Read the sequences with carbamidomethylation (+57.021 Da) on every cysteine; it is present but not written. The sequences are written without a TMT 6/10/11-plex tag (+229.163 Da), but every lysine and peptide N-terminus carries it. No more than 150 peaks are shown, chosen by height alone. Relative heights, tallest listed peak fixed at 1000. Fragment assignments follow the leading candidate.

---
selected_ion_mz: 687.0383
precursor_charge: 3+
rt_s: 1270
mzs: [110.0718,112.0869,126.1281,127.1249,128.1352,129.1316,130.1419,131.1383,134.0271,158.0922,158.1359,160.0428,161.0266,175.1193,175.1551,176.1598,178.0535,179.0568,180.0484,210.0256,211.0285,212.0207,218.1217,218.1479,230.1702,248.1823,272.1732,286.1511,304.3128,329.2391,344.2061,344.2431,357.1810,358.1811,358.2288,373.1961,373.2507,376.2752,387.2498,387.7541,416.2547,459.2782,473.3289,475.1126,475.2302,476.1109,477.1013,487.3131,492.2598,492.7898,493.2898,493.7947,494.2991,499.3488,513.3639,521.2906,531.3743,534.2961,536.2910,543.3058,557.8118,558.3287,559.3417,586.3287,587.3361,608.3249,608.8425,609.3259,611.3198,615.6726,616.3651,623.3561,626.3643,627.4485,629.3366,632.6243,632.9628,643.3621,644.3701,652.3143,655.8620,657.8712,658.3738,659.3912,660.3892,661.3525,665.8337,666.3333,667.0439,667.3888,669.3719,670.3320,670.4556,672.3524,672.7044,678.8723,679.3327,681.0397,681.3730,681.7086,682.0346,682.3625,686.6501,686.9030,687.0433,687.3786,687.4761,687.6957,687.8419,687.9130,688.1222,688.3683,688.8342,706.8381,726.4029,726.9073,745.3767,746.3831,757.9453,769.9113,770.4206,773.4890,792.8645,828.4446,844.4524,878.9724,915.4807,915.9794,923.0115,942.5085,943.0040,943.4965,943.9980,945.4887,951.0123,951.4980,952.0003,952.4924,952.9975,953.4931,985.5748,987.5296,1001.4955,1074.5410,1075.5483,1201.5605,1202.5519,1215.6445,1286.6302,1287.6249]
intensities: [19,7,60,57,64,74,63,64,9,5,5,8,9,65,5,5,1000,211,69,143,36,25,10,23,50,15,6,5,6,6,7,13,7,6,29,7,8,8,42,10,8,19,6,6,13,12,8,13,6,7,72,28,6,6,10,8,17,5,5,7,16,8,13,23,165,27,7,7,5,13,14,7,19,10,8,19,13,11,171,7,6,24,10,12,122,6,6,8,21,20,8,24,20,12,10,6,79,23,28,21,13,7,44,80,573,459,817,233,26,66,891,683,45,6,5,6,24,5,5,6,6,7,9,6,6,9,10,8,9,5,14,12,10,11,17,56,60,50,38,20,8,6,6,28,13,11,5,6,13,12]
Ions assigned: y(1) +R at 175.1193, y(4) +FAQ at 521.2906, y(5) +S at 608.3249, y(6) +H at 745.3767, y(6)^2+ at 373.1961, y(7) +V at 844.4524, y(8) +T at 945.4887, y(9) +E at 1074.5410, y(11) +PD at 1286.6302, b(3) +GKE at 773.4890, b(3)^2+ at 387.2498, b(5) +PD at 985.5748, b(5)^2+ at 493.2898, b(6)^2+ +E at 557.8118, b(7) +T at 1215.6445, b(8)^2+ +V at 657.8712, b(9)^2+ +H at 726.4029, b(10)^2+ +S at 769.9113, b(12)^2+ +FA at 878.9724, b(13)^2+ +Q at 943.0040, y(1)-NH3 at 158.0922, y(2)-NH3 at 286.1511, p-H2O^3+ at 681.0397, p^3+ at 687.0433, Imm-H at 110.0718, Imm-R-NH3 at 112.0869, cleaved tag at 230.1702, reporter at 126.1281, reporter at 127.1249, reporter at 128.1352, reporter at 129.1316, reporter at 130.1419, reporter at 131.1383, b(3)^2+ isotope at 387.7541, b(5)^2+ isotope at 493.7947, b(5)^2+ 2nd isotope at 494.2991, y(5) isotope at 609.3259, b(8)^2+ isotope at 658.3738, p-H2O^3+ isotope at 681.3730, p-H2O^3+ 2nd isotope at 681.7086, p^3+ isotope at 687.3786, b(9)^2+ isotope at 726.9073, y(6) isotope at 746.3831, y(9) isotope at 1075.5483, y(11) isotope at 1287.6249
Best match: GKEPDETVHSFAQR 0.90
Matched intensity: 26%
Bonds covered: 9 of 13
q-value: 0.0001
Species: Rattus norvegicus
Order not shown by the fragments: G1-E3, P4-D5, F11-A12

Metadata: The sample analysed here came from Rattus norvegicus. Sample conditions: material: adenohypophysis; multiplexed conditions: negative control and GnRH (gonadorelin) treated. Digested with trypsin. Mass spectrometer: Q Exactive HF. Fragmentation method: HCD.